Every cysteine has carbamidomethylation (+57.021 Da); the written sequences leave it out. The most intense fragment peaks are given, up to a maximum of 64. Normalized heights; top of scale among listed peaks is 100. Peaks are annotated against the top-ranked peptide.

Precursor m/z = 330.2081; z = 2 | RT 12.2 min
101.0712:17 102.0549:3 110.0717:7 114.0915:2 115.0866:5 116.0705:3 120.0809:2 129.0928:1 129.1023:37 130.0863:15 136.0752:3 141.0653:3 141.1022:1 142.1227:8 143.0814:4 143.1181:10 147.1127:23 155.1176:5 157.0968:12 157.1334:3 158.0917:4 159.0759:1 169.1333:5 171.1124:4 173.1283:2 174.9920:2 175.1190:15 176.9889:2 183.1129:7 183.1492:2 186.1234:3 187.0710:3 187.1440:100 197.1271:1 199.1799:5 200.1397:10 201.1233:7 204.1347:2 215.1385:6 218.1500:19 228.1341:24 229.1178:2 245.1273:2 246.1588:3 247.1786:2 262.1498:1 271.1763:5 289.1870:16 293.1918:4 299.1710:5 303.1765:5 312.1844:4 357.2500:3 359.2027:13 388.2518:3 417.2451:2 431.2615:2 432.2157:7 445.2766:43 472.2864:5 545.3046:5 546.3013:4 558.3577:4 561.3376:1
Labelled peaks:
147.1127: y1 +K
218.1500: y2 +A
289.1870: y3 +A
388.2518: y4 +V
445.2766: y5 +G
558.3577: y6 +I
215.1385: b2 +TI
129.1023: y1-H2O
130.0863: y1-NH3
200.1397: y2-H2O
201.1233: y2-NH3
271.1763: y3-H2O
197.1271: b2-H2O
187.1440: a2
115.0866: int(AA-CO)
143.0814: int(AA)
143.1181: int(IG-CO)
157.0968: int(GV)
171.1124: int(IG)
228.1341: int(GVA)
299.1710: int(GVAA)
Best candidate: TIGVAAK
Confidence in the match: 0.99
Other candidates: nothing close
Mods: none
Chemical formula: C29H54N8O9
Precursor error: +0.4 ppm
Matched intensity: 67%
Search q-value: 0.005
Neutral mass: 658.402 Da
Order not fixed by the main ion series: none

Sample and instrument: Enzyme used for proteolysis: trypsin. For these measurements the instrument was Q Exactive.